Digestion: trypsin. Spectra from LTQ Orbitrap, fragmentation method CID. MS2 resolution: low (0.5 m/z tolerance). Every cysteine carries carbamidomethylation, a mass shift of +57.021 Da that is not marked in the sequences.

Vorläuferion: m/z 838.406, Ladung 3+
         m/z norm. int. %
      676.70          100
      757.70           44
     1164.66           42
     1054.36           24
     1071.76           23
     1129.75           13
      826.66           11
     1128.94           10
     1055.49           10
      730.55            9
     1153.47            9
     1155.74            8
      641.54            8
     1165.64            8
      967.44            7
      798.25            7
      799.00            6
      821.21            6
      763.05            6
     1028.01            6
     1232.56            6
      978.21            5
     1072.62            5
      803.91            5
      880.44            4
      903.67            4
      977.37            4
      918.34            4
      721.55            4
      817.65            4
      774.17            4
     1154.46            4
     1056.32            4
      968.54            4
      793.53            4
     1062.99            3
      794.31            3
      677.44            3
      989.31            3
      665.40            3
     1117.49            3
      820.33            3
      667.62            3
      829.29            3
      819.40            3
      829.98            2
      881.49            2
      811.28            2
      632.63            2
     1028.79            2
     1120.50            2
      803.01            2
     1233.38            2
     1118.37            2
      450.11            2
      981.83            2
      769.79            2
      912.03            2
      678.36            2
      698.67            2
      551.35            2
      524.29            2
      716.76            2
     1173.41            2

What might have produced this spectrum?
GKADSTMQVAGADKVSSSQNTSTSR (prob. 0.99)

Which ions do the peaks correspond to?
mz,ion
1164.66,y23 2+
1054.36,y10
1071.76,y21 2+
1128.94,y22 2+
1055.49,y10 iso1
730.55,b15 2+
1153.47,y11
1155.74,y23-H2O 2+
967.44,y9
763.05,y15 2+
1028.01,y20 2+
1232.56,b13
880.44,y8
918.34,b9
1154.46,y11 iso1
968.54,y9 iso1
665.40,y6
1117.49,b12
819.40,b8
881.49,y8 iso1
1233.38,b13 iso1
1118.37,b12 iso1
912.03,y18 2+
551.35,y5

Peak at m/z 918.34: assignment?
At m/z 918.34 the ion is b9, which denotes the first 9 residues (GKADSTMQV), charge 1+.

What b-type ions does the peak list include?
b8, b9, b12, b13 and b15.